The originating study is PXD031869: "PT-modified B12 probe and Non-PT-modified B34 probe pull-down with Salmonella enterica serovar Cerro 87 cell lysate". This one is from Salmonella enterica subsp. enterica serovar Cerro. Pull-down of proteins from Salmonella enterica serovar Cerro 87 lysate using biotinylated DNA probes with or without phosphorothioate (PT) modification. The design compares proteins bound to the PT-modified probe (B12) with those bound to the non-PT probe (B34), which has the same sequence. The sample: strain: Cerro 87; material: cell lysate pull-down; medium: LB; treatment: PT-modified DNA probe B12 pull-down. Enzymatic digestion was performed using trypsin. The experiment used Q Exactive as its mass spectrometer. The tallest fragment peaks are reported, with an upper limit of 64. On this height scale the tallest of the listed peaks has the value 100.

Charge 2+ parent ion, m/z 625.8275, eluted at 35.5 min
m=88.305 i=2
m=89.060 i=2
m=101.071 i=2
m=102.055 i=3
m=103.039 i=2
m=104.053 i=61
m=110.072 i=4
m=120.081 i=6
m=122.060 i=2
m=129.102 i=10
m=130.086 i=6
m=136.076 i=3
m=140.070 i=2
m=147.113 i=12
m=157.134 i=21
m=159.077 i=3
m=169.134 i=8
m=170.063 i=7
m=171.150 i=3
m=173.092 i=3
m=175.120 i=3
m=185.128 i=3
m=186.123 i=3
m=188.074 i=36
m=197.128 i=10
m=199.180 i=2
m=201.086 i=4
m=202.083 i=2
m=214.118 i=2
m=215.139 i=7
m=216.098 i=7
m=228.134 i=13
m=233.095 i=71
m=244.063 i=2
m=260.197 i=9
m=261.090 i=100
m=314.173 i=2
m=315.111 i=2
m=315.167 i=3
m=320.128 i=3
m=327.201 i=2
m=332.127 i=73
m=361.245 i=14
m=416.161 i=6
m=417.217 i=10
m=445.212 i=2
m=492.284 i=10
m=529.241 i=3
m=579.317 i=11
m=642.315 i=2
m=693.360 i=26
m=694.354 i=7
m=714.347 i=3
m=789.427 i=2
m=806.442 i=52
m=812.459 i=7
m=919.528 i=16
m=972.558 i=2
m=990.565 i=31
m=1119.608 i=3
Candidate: MEAIINSMTLK [confident]
Molecular formula: C53H95N13O17S2
Calculated monoisotopic mass: 1249.6410 Da
Error: -0.5 ppm
Explained intensity: 81%
Order not shown by the fragments: none
Annotation:
m=88.305 i=2 [?]
m=89.060 i=2 [?]
m=101.071 i=2 [?]
m=102.055 i=3 [E immonium]
m=103.039 i=2 [?]
m=104.053 i=61 [M immonium]
m=110.072 i=4 [?]
m=120.081 i=6 [?]
m=122.060 i=2 [?]
m=129.102 i=10 [y1-H2O]
m=130.086 i=6 [y1-NH3]
m=136.076 i=3 [?]
m=140.070 i=2 [?]
m=147.113 i=12 [y1]
m=157.134 i=21 [internal AI-CO]
m=159.077 i=3 [?]
m=169.134 i=8 [?]
m=170.063 i=7 [?]
m=171.150 i=3 [?]
m=173.092 i=3 [internal EA-CO]
m=175.120 i=3 [?]
m=185.128 i=3 [internal AI]
m=186.123 i=3 [?]
m=188.074 i=36 [?]
m=197.128 i=10 [internal TL-H2O]
m=199.180 i=2 [?]
m=201.086 i=4 [internal EA]
m=202.083 i=2 [internal NS]
m=214.118 i=2 [?]
m=215.139 i=7 [internal TL]
m=216.098 i=7 [?]
m=228.134 i=13 [internal IN]
m=233.095 i=71 [a2]
m=244.063 i=2 [?]
m=260.197 i=9 [y2]
m=261.090 i=100 [b2]
m=314.173 i=2 [internal EAI]
m=315.111 i=2 [?]
m=315.167 i=3 [internal INS]
m=320.128 i=3 [internal SMT]
m=327.201 i=2 [?]
m=332.127 i=73 [b3]
m=361.245 i=14 [y3]
m=416.161 i=6 [?]
m=417.217 i=10 [a4]
m=445.212 i=2 [b4]
m=492.284 i=10 [y4]
m=529.241 i=3 [?]
m=579.317 i=11 [y5]
m=642.315 i=2 [?]
m=693.360 i=26 [y6]
m=694.354 i=7 [?]
m=714.347 i=3 [?]
m=789.427 i=2 [?]
m=806.442 i=52 [y7]
m=812.459 i=7 [?]
m=919.528 i=16 [y8]
m=972.558 i=2 [y9-H2O]
m=990.565 i=31 [y9]
m=1119.608 i=3 [y10]